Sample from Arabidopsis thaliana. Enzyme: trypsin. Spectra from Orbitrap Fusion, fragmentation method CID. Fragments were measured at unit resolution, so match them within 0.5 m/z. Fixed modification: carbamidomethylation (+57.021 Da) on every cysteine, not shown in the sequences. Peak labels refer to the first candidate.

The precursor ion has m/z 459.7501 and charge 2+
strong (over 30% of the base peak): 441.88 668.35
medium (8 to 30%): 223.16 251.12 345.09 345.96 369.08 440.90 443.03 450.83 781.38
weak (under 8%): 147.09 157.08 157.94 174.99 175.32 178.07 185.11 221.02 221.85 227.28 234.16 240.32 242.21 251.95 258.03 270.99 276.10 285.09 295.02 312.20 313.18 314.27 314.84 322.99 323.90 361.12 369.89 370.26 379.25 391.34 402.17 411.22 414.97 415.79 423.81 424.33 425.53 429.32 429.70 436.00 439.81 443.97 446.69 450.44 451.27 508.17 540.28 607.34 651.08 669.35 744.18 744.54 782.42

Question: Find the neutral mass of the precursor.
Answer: 917.486 Da, calculated as (m/z − 1.00728) × 2.

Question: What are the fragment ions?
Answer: 174.99 [y1 +R], 411.22 [y3 +VH], 540.28 [y4 +E], 668.35 [y5 +Q], 781.38 [y6 +L], 251.12 [b2 +HL], 379.25 [b3 +Q], 508.17 [b4 +E], 157.08 [y1-H2O], 361.12 [b3-H2O], 223.16 [a2], 450.83 [precursor-H2O(2+)], 669.35 [y5 iso1], 782.42 [y6 iso1]

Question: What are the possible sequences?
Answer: HLQEVHR
Chance of being right: 0.99

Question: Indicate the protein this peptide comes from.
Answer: DUF1421 domain-containing protein (AN1_LOCUS19610, A0A654FTJ8), residues 145 to 151; it is shared, with other genes numbering 1.